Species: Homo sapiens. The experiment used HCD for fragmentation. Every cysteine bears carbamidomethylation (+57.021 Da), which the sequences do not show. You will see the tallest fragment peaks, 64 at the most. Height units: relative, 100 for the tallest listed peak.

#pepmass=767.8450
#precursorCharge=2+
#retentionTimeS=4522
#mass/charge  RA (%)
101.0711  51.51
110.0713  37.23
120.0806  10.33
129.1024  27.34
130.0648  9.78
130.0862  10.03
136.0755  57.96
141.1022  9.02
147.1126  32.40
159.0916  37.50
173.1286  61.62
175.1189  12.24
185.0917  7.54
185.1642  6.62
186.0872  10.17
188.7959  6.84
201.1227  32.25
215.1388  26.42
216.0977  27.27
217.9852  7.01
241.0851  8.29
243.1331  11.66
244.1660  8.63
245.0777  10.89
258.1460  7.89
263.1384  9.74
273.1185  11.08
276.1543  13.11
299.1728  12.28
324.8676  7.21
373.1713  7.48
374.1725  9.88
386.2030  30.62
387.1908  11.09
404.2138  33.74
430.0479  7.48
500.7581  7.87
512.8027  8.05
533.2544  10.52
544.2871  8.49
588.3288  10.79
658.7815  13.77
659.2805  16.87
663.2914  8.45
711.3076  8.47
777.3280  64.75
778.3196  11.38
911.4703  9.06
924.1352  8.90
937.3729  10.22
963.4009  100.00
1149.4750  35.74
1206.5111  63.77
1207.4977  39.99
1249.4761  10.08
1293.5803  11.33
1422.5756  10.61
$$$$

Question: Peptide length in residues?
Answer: 12 residues in total.

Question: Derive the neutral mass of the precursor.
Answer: Take the m/z, subtract 1.00728, multiply what remains by 2, and you get 1533.675 Da.

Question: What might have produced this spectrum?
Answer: LSQGWWDEEQEK
Estimated probability: 99%

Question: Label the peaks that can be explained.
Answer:
y1 +K 147.1126
y2 +E 276.1543
y3 +Q 404.2138
y4 +E 533.2544
y6 +DE 777.3280
y7 +W 963.4009
y8 +W 1149.4750
y9 +G 1206.5111
y11++ +SQ 711.3076
b2 +LS 201.1227
b4 +QG 386.2030
y1-H2O 129.1024
y1-NH3 130.0862
y2-H2O 258.1460
y3-NH3 387.1908
y10-H2O++ 658.7815
y10-NH3++ 659.2805
a2 173.1286
internal QG 186.0872
internal SQ 216.0977
internal DE 245.0777
internal SQG 273.1185
imm Q 101.0711
imm W 159.0916

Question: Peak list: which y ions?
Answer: y1, y2, y3, y4, y6, y7, y8, y9 and y11.